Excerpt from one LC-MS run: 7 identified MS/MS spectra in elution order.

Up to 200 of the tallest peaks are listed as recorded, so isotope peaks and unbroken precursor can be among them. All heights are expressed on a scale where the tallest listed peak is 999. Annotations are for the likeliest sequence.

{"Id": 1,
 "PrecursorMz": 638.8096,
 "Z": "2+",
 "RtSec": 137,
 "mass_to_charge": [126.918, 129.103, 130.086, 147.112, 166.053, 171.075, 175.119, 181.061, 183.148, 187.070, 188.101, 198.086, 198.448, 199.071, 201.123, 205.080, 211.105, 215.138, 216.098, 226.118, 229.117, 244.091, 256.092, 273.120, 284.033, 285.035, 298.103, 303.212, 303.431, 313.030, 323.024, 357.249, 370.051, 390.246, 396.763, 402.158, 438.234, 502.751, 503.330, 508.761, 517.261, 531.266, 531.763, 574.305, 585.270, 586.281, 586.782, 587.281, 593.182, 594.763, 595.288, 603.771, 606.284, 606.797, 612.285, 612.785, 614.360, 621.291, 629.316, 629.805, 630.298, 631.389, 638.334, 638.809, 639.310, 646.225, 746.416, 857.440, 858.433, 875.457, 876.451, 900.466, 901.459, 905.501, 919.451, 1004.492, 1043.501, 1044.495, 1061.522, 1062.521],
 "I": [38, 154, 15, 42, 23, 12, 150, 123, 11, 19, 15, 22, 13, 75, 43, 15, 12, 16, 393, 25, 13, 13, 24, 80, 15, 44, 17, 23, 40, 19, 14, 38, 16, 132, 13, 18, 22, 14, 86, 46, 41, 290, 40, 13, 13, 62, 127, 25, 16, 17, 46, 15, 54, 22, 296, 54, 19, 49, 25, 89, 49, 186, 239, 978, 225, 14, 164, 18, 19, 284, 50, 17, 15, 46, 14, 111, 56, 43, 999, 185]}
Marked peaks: 175.119 = y1, 187.070 = int GE, 188.101 = a2, 198.086 = b2-18, 199.071 = b2-17, 201.123 = int LS, 216.098 = b2, 244.091 = int DQ, 256.092 = b3-17, 273.120 = b3, 303.212 = y2, 390.246 = y3, 402.158 = b4, 438.234 = y7^2+, 502.751 = y8^2+, 503.330 = y4, 531.266 = y9^2+, 531.763 = y9^2+ M+1, 586.281 = y10-18^2+, 586.782 = y10-17^2+, 587.281 = y10-17^2+ M+1, 595.288 = y10^2+, 614.360 = y5-17, 629.805 = precursor-18^2+, 630.298 = precursor-17^2+, 631.389 = y5, 638.809 = precursor^2+, 639.310 = precursor^2+ M+1, 646.225 = b6, 746.416 = y6, 857.440 = y7-18, 858.433 = y7-17, 875.457 = y7, 1004.492 = y8, 1043.501 = y9-18, 1044.495 = y9-18 M+1, 1061.522 = y9, 1062.521 = y9 M+1
Assignment: SQGEEDQLSKR
Confidence: near certain, 99%
Competing matches: none
Chemical formula: C50H85N17O22 | Error: -0.7 ppm | Bonds covered: 10 of 10 | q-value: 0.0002 | Measured neutral mass: 1275.605 Da | Order not shown by the fragments: none

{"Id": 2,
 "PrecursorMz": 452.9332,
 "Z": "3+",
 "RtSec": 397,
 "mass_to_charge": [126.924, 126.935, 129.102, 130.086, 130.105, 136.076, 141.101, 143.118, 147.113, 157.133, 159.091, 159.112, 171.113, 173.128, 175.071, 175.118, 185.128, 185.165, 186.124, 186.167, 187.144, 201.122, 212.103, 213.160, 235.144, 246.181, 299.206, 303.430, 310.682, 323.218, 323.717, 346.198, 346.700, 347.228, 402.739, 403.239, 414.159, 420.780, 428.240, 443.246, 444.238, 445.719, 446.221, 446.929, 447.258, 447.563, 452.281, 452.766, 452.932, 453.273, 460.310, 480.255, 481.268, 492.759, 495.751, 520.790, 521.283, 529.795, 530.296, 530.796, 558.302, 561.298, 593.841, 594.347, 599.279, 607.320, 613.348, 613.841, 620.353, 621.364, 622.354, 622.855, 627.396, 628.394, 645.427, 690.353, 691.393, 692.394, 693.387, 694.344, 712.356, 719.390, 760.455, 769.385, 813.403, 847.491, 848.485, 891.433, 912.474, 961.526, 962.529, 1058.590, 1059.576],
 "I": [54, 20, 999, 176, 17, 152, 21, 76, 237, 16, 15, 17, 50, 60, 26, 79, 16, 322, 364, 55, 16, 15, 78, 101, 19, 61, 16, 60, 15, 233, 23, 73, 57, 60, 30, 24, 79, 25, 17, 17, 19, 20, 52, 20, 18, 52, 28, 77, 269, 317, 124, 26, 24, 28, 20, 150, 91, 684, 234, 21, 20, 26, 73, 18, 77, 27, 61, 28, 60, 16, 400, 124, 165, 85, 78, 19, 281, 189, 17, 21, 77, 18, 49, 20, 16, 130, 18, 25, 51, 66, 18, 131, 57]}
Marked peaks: 129.102 = y1-18, 130.086 = y1-17, 130.105 = y1-18 M+1, 141.101 = b3-18^2+, 143.118 = a2, 147.113 = y1, 171.113 = b2, 173.128 = int TV-28, 186.124 = int GK, 201.122 = int TV, 212.103 = int PN, 246.181 = y2, 299.206 = b3, 323.218 = y6^2+, 323.717 = y6^2+ M+1, 347.228 = y3, 414.159 = int PNSD, 446.929 = precursor-18^3+, 447.258 = precursor-17^3+, 452.932 = precursor^3+, 460.310 = y4, 481.268 = y9^2+, 520.790 = y10-18^2+, 521.283 = y10-17^2+, 529.795 = y10^2+, 530.296 = y10^2+ M+1, 530.796 = y10^2+ M+2, 593.841 = y11^2+, 594.347 = y11^2+ M+1, 599.279 = int PNSDGK, 613.348 = y12-18^2+, 613.841 = y12-17^2+, 622.354 = y12^2+, 622.855 = y12^2+ M+1, 645.427 = y6, 694.344 = b7-18, 712.356 = b7, 760.455 = y7, 769.385 = b8, 847.491 = y8, 961.526 = y9, 962.529 = y9 M+1, 1058.590 = y10
Assignment: LGKPNSDGKITVK
Confidence: near certain, 99%
Competing matches: none
Chemical formula: C59H105N17O19 | Error: +0.4 ppm | Bonds covered: 12 of 12 | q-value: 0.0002 | Measured neutral mass: 1355.778 Da | Order not shown by the fragments: none

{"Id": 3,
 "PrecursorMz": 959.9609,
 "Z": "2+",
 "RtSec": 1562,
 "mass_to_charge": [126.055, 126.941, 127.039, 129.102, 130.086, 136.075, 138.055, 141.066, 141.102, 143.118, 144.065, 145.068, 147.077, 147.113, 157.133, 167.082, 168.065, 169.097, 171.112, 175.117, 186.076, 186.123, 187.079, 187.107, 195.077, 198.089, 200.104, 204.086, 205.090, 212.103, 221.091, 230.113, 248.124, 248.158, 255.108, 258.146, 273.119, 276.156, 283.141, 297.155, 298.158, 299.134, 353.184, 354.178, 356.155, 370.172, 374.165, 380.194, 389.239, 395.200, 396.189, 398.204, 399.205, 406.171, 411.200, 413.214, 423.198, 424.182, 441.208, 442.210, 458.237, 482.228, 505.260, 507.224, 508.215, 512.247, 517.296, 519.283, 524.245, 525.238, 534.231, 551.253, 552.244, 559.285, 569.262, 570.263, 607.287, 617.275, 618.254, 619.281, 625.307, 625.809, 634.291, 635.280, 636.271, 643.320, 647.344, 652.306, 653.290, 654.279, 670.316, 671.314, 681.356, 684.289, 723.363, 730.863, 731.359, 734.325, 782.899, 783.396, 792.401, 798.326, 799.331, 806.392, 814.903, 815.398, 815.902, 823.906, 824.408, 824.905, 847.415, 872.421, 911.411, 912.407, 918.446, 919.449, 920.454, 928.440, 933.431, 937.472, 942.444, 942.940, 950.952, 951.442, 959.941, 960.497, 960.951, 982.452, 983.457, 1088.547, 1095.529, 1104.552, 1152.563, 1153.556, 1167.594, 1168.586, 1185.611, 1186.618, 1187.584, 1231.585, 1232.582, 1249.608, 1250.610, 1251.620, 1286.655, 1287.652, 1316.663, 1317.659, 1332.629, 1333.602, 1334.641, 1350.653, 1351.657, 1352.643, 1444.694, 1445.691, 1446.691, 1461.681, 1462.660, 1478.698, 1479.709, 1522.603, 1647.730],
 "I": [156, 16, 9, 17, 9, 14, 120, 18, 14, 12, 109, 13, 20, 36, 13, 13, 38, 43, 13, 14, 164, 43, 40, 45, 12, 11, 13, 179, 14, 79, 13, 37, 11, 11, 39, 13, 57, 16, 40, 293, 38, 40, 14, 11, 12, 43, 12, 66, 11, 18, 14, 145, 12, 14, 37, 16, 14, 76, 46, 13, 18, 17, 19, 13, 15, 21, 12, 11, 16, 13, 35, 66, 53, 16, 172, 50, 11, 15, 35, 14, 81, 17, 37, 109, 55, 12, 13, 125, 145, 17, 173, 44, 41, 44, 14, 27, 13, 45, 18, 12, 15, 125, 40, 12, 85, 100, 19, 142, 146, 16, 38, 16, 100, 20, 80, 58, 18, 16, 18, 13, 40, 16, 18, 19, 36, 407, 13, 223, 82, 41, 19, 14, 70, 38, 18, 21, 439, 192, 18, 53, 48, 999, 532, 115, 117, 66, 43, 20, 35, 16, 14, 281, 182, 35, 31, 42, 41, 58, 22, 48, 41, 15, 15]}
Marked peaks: 129.102 = y1-18, 130.086 = y1-17, 141.066 = b2-18, 141.102 = int PA-28, 143.118 = int GI-28, 147.113 = y1, 169.097 = int PA, 171.112 = int GI, 200.104 = int AQ, 212.103 = int NP, 230.113 = int QT, 248.158 = y2, 255.108 = b3-18, 273.119 = b3, 283.141 = int NPA, 297.155 = int PAQ, 298.158 = int PAQ M+1, 370.172 = b4, 395.200 = y3, 398.204 = int PAQT, 399.205 = int PAQT M+1, 411.200 = int NPAQ, 413.214 = a5, 423.198 = b5-18, 424.182 = b5-17, 441.208 = b5, 442.210 = b5 M+1, 482.228 = y4, 505.260 = y5-64, 551.253 = b6-18, 552.244 = b6-17, 569.262 = b6, 570.263 = b6 M+1, 625.307 = y12^2+, 625.809 = y12^2+ M+1, 652.306 = b7-18, 653.290 = b7-17, 670.316 = b7, 671.314 = b7 M+1, 684.289 = y6, 730.863 = y14-18^2+, 731.359 = y14-18^2+ M+1, 734.325 = y7-64, 798.326 = y7, 799.331 = y7 M+1, 814.903 = y16-18^2+, 815.398 = y16-17^2+, 815.902 = y16-17^2+ M+1, 823.906 = y16^2+, 824.408 = y16^2+ M+1, 824.905 = y16^2+ M+2, 847.415 = y8-64, 872.421 = y17-17^2+, 911.411 = y8, 912.407 = y8 M+1, 918.446 = y9-64, 919.449 = y9-64 M+1, 920.454 = y9-64 M+2, 937.472 = b10, 950.952 = precursor-18^2+, 982.452 = y9, 983.457 = y9 M+1, 1095.529 = y10, 1104.552 = b12-17, 1152.563 = y11, 1185.611 = y12-64, 1186.618 = y12-64 M+1, 1231.585 = y12-18, 1232.582 = y12-18 M+1, 1249.608 = y12, 1250.610 = y12 M+1, 1251.620 = y12 M+2, 1286.655 = y13-64, 1287.652 = y13-64 M+1, 1350.653 = b14, 1351.657 = b14 M+1, 1461.681 = y14-17, 1478.698 = y14, 1479.709 = y14 M+1
Assignment: GTNPAQTPGIAINDSSM(ox)TK
Confidence: near certain, 99%
Competing matches: none
Chemical formula: C78H131N23O31S | Error: -1.5 ppm | Bonds covered: 16 of 18 | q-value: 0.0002 | Measured neutral mass: 1917.907 Da | Order not shown by the fragments: G1-N3

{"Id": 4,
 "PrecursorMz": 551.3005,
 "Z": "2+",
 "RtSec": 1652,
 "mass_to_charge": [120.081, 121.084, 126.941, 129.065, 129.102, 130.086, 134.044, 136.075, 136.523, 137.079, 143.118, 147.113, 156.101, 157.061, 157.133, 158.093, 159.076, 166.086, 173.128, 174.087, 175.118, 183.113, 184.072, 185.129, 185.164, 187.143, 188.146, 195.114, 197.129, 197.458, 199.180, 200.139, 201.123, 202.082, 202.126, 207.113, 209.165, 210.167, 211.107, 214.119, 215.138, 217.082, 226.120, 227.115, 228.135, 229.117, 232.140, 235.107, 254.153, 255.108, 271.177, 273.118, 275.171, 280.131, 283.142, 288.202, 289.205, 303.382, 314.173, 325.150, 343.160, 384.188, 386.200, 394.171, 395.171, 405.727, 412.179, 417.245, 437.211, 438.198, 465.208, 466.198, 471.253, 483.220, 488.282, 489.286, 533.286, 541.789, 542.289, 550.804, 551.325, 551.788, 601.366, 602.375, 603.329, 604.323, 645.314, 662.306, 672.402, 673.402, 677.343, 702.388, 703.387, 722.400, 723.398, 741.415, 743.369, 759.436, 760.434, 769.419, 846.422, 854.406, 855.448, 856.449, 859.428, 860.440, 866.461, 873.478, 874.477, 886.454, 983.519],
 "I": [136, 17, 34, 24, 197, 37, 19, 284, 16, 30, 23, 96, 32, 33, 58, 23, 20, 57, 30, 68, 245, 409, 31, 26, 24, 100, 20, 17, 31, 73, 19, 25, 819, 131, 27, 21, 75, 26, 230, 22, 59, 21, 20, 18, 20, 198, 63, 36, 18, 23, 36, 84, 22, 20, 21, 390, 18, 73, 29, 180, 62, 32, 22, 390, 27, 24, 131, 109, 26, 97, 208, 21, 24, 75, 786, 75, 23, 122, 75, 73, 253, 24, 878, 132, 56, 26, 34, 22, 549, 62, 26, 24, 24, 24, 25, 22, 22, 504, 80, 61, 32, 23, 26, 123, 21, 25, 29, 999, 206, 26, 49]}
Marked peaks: 157.133 = int AI-28, 158.093 = y1-17, 159.076 = int SA, 174.087 = int NS-28, 175.118 = y1, 184.072 = int NS-18, 185.129 = int AI, 201.123 = a2, 202.082 = int NS, 202.126 = a2 M+1, 211.107 = b2-18, 214.119 = int VN, 229.117 = b2, 255.108 = int NSA-18, 271.177 = y2-17, 273.118 = int NSA, 288.202 = y2, 289.205 = y2 M+1, 314.173 = int IAE, 325.150 = b3-18, 343.160 = b3, 386.200 = int NSAI, 412.179 = b4-18, 417.245 = y3, 471.253 = y4-17, 483.220 = b5-18, 488.282 = y4, 489.286 = y4 M+1, 601.366 = y5, 602.375 = y5 M+1, 672.402 = y6, 673.402 = y6 M+1, 759.436 = y7, 760.434 = y7 M+1, 856.449 = y8-17, 873.478 = y8, 874.477 = y8 M+1
Assignment: EVNSAIAELR
Confidence: near certain, 99%
Competing matches: none
Chemical formula: C46H80N14O17 | Error: +3.5 ppm | Bonds covered: 8 of 9 | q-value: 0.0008 | Measured neutral mass: 1100.586 Da | Order not shown by the fragments: E1-V2

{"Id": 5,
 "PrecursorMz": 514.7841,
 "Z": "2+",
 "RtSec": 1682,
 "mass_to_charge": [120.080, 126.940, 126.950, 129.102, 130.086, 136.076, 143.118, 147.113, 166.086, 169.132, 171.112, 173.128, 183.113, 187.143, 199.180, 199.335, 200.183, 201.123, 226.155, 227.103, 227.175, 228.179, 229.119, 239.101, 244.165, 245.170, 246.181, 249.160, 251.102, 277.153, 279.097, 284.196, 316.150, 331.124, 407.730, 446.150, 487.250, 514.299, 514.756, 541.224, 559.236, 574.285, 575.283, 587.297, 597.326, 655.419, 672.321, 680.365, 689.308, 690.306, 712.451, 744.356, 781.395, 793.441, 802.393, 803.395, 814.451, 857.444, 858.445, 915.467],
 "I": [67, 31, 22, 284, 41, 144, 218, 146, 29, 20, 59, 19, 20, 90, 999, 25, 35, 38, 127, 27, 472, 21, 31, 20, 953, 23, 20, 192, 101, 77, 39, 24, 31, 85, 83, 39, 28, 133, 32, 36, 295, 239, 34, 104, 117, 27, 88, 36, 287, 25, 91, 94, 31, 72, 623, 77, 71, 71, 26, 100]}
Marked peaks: 129.102 = y1-18, 130.086 = y1-17, 147.113 = y1, 199.180 = a2, 200.183 = a2 M+1, 201.123 = int LD-28, 226.155 = y2-18, 227.175 = b2, 228.179 = b2 M+1, 229.119 = int LD, 244.165 = y2, 245.170 = y2 M+1, 316.150 = int LDS, 331.124 = int DSGA, 487.250 = y5, 574.285 = y6, 575.283 = y6 M+1, 689.308 = y7, 690.306 = y7 M+1, 802.393 = y8, 803.395 = y8 M+1
Assignment: LLLDSGADPK
Confidence: near certain, 99%
Competing matches: none
Chemical formula: C45H77N11O16 | Error: -1.3 ppm | Bonds covered: 6 of 9 | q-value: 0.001 | Measured neutral mass: 1027.554 Da | Order not shown by the fragments: G6-D8

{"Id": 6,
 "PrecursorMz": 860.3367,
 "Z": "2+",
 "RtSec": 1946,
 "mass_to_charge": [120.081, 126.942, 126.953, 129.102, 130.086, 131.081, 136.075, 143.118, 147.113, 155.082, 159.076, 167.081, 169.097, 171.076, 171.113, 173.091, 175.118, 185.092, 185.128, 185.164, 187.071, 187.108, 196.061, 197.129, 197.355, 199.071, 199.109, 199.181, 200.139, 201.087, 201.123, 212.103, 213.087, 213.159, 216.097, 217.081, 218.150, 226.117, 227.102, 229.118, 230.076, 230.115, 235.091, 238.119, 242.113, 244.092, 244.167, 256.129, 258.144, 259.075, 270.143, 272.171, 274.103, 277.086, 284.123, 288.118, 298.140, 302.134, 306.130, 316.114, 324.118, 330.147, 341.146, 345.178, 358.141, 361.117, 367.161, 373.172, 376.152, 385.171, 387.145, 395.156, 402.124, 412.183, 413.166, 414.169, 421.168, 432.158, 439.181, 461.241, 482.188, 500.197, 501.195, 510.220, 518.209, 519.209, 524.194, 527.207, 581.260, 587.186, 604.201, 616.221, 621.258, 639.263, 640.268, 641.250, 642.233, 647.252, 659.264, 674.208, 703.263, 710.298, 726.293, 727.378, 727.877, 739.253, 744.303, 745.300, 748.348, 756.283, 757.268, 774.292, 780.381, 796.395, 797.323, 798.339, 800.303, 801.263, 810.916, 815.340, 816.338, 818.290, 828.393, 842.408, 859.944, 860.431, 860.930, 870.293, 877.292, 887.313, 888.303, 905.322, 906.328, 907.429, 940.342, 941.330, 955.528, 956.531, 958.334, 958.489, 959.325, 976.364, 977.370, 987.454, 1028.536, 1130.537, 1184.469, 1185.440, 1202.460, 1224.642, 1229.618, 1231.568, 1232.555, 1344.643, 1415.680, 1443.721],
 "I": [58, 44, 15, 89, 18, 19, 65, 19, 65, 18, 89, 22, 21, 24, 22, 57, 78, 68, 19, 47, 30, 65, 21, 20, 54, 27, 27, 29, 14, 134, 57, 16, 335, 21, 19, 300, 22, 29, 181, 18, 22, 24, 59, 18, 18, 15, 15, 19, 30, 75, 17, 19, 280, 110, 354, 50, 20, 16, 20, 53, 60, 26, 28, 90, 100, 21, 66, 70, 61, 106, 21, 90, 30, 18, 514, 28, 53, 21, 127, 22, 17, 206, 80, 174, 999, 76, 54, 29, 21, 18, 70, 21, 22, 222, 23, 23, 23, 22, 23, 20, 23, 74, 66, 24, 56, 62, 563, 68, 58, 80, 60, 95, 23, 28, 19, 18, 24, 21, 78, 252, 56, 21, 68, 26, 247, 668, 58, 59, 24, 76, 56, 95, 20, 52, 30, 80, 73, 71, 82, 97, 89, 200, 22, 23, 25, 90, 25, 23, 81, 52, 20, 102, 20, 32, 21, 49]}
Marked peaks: 131.081 = a2, 159.076 = b2, 169.097 = int AP, 173.091 = int AE-28, 185.092 = int PD-28, 187.071 = int AD, 199.109 = int PE-28, 201.087 = int AE, 213.087 = int PD, 217.081 = y2-18, 227.102 = int PE, 230.076 = int DN, 235.091 = y2, 274.103 = b3, 284.123 = int PDA, 288.118 = y3-18, 298.140 = int APE, 306.130 = y3, 316.114 = int DAE, 345.178 = a4, 361.117 = int NDM, 373.172 = b4, 402.124 = int GDND, 412.183 = b5-18, 413.166 = int EPDA, 414.169 = int EPDA M+1, 439.181 = int PEPD, 500.197 = y5-18, 510.220 = int PEPDA, 518.209 = y5, 519.209 = y5 M+1, 527.207 = b6-18, 639.263 = int PEPDAE, 640.268 = int PEPDAE M+1, 641.250 = b7-18, 642.233 = b7-17, 647.252 = y6, 659.264 = b7, 726.293 = y7-18, 744.303 = y7, 745.300 = y7 M+1, 756.283 = b8-18, 757.268 = b8-17, 774.292 = b8, 797.323 = y8-18, 815.340 = y8, 816.338 = y8 M+1, 887.313 = b9-18, 888.303 = b9-17, 905.322 = b9, 906.328 = b9 M+1, 976.364 = b10, 977.370 = b10 M+1, 1185.440 = b12-17, 1202.460 = b12
Assignment: SADVGDNDMAPEPDAES
Confidence: near certain, 99%
Competing matches: none
Chemical formula: C67H102N18O33S | Error: +0.6 ppm | Bonds covered: 11 of 16 | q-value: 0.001 | Measured neutral mass: 1718.659 Da | Order not shown by the fragments: S1-A2, G5-N7, P13-D14, E16-S17

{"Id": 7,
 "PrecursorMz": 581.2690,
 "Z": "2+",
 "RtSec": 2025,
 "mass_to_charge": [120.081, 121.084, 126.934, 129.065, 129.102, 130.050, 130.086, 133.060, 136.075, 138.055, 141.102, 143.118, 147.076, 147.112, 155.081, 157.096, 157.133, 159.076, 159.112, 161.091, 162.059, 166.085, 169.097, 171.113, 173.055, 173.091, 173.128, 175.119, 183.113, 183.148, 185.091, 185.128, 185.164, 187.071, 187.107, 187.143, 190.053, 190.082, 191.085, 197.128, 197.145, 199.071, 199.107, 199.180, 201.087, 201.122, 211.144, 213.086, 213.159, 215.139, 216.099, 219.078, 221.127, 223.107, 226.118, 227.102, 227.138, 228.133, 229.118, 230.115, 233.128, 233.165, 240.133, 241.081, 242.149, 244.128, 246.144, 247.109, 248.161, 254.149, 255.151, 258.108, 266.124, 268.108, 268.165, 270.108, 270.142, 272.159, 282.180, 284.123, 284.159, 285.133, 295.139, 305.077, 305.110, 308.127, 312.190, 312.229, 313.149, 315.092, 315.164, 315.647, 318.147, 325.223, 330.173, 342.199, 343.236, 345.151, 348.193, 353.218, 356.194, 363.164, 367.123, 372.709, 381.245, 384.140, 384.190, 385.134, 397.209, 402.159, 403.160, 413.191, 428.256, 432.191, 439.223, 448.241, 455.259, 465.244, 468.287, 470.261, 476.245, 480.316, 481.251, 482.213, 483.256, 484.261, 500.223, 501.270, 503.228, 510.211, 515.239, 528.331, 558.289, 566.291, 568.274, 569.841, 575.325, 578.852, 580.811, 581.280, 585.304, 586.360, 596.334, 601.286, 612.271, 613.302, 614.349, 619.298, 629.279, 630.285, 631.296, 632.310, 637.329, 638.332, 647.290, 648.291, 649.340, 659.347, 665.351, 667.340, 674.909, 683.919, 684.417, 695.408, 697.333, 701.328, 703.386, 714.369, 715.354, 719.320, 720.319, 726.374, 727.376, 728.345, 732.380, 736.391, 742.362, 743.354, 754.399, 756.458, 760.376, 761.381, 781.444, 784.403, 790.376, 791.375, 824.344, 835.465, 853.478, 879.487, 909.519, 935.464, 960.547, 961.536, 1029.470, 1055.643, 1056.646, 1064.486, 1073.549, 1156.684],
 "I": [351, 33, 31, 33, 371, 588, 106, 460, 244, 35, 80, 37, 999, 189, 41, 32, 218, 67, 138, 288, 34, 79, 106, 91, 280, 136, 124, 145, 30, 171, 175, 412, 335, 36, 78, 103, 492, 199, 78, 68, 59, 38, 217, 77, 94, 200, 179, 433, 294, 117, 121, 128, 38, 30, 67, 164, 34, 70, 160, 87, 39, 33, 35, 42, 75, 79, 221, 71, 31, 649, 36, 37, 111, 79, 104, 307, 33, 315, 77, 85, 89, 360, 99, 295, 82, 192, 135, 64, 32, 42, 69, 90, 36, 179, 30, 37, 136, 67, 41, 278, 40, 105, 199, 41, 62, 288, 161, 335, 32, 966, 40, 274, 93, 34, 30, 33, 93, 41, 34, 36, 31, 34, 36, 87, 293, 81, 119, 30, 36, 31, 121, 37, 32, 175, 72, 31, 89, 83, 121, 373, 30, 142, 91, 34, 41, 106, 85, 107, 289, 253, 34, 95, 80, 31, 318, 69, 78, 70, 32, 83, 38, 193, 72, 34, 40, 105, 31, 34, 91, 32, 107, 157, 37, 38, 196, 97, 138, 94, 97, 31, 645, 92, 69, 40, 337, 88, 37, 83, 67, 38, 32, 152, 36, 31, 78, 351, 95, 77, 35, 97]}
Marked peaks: 120.081 = imm F, 121.084 = imm F M+1, 133.060 = y1, 173.055 = y2-17, 190.082 = y2, 270.108 = int PDG, 285.133 = b2, 305.110 = y3, 348.193 = int SFL, 363.164 = int QSF, 385.134 = y4-17, 402.159 = y4, 403.160 = y4 M+1, 413.191 = b3, 476.245 = int QSFL, 482.213 = b4-18, 500.223 = b4, 515.239 = y5, 619.298 = a5, 629.279 = b5-18, 647.290 = b5, 648.291 = b5 M+1, 732.380 = a6, 742.362 = b6-18, 743.354 = b6-17, 760.376 = b6, 761.381 = b6 M+1, 1029.470 = b9
Assignment: FHQSFLPDGN
Confidence: near certain, 99%
Competing matches: none
Chemical formula: C53H72N14O16 | Error: -1.4 ppm | Bonds covered: 8 of 9 | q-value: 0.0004 | Measured neutral mass: 1160.523 Da | Order not shown by the fragments: F1-H2

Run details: For digestion, trypsin was used. How were the ions fragmented? By HCD.